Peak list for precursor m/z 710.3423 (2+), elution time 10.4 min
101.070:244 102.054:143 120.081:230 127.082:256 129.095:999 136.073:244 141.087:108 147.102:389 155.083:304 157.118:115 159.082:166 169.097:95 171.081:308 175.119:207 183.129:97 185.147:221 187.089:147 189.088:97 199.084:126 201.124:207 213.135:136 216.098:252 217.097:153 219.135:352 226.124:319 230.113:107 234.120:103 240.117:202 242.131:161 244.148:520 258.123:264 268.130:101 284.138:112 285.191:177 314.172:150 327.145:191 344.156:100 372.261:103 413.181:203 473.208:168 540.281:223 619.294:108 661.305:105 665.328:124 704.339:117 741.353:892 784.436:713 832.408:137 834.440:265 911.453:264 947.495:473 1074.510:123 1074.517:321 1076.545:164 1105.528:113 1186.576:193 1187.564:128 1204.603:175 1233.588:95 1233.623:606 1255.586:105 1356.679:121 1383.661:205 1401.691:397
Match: TNQEYPWEKPK (high)
Modifications: none
Chemical formula: C65H94N16O20
Calculated monoisotopic mass: 1418.6830 Da
Precursor error: -9.1 ppm
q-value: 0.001
Neutral mass: 1418.670 Da
Fragment matches:
ion	m/z
imm Q	101.070
imm E	102.054
imm Y	136.073
b_2	216.098
b_3	344.156
y_3	372.261
y_6	784.436
y_7	947.495
y_8	1076.545
y_9-H2O	1186.576
y_9-NH3	1187.564
y_9	1204.603
b_10-H2O	1255.586

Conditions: For digestion, trypsin was used.